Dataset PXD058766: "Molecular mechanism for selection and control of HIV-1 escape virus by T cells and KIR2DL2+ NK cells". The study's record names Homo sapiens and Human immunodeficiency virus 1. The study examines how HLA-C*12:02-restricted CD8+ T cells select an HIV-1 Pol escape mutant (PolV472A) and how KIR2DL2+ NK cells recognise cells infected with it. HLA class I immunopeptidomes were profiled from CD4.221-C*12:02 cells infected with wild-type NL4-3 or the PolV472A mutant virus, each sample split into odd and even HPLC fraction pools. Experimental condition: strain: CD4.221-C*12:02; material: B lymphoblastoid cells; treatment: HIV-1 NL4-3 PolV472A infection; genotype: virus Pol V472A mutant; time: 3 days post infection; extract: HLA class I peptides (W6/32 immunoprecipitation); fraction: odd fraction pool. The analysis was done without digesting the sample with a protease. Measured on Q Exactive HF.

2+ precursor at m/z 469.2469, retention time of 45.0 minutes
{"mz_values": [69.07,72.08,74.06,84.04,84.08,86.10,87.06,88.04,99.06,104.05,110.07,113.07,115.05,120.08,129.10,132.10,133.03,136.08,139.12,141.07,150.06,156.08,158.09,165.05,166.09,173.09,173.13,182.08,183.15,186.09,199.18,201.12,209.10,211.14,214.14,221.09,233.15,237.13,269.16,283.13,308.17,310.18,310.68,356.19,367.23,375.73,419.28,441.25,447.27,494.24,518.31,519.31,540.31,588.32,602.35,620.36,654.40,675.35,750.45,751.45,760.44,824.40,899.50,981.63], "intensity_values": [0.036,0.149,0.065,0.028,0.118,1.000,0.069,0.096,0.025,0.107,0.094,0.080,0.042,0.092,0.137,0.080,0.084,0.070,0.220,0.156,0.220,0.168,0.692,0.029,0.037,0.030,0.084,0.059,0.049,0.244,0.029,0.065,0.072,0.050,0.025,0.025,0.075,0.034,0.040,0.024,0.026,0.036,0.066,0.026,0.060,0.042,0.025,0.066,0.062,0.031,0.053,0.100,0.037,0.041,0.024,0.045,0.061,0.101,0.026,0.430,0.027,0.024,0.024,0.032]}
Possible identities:
1) ISSKAMGIM - 95%
Modifications: none
Molecular formula: C39H72N10O12S2
Theoretical neutral mass: 936.4773 Da
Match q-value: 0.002
Neutral mass: 936.479 Da
Identified fragments:
86.10: imm L/I
150.06: y1
84.08: imm K-17
104.05: imm M
675.35: b7
173.13: a2
201.12: b2
824.40: y8